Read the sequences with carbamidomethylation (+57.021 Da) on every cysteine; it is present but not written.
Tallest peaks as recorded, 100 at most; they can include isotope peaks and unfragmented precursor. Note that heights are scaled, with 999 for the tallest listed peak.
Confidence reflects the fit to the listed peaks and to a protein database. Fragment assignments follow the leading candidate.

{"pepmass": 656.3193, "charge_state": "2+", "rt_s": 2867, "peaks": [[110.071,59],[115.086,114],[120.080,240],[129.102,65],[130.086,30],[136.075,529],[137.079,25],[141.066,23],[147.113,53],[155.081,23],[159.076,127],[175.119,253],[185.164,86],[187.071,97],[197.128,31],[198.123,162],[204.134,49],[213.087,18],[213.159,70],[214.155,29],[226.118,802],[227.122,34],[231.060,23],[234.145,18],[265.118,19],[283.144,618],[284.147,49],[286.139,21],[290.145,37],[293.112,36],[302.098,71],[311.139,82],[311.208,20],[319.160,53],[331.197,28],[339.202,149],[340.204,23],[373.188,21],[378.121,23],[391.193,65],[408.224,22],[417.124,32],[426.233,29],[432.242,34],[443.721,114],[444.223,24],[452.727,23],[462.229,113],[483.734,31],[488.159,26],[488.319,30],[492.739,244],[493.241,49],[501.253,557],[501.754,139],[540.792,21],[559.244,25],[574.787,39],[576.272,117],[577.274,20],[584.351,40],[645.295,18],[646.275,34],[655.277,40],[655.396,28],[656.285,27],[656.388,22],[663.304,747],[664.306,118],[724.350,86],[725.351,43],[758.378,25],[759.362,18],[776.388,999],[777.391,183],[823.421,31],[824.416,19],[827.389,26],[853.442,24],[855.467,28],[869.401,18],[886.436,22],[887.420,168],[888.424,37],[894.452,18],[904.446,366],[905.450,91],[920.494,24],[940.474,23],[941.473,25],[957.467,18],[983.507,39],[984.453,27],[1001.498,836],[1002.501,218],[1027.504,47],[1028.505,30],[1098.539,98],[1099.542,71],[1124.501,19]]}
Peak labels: 175.119 -> y1 +R | 290.145 -> y2 +D | 391.193 -> y3 +T | 462.229 -> y4 +A | 576.272 -> y5 +N | 663.304 -> y6 +S | 776.388 -> y7 +I | 904.446 -> y8 +Q | 452.727 -> y8++ | 1001.498 -> y9 +P | 501.253 -> y9++ | 574.787 -> y10++ +F | 311.139 -> b2 +YF | 559.244 -> y5-NH3 | 645.295 -> y6-H2O | 646.275 -> y6-NH3 | 758.378 -> y7-H2O | 759.362 -> y7-NH3 | 886.436 -> y8-H2O | 887.420 -> y8-NH3 | 443.721 -> y8-H2O++ | 492.739 -> y9-NH3++ | 283.144 -> a2 | 198.123 -> int. PQ-CO | 226.118 -> int. PQ | 339.202 -> int. PQI | 373.188 -> int. FPQ | 426.233 -> int. PQIS | 120.080 -> F immonium | 136.075 -> Y immonium | 137.079 -> Y immonium iso1 | 227.122 -> int. PQ iso1 | 284.147 -> a2 iso1 | 340.204 -> int. PQI iso1 | 444.223 -> y8-H2O++ iso1 | 493.241 -> y9-NH3++ iso1 | 501.754 -> y9++ iso1 | 577.274 -> y5 iso1 | 664.306 -> y6 iso1 | 777.391 -> y7 iso1 | 888.424 -> y8-NH3 iso1 | 905.450 -> y8 iso1 | 1002.501 -> y9 iso1
Peptide call: YFPQISNATDR
Assignment confidence: very high, 99%
Modifications: none | Chemical formula: C58H86N16O19 | Calculated mass: 1310.6255 Da | Precursor mass error: -1.1 ppm | Matched intensity: 79% | Precursor neutral mass: 1310.624 Da

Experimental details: The sample analysed here came from Homo sapiens. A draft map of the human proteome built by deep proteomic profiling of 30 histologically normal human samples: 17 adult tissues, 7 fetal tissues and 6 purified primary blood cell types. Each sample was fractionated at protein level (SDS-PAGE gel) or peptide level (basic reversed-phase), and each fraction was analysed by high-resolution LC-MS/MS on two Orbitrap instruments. Conditions of this sample: clinical group: histologically normal; time: adult; material: B cells; extract: basic reversed-phase peptide fractionation; method: basic reversed-phase fractionation, LTQ Orbitrap Elite; fraction: 13. The experiment used HCD for fragmentation.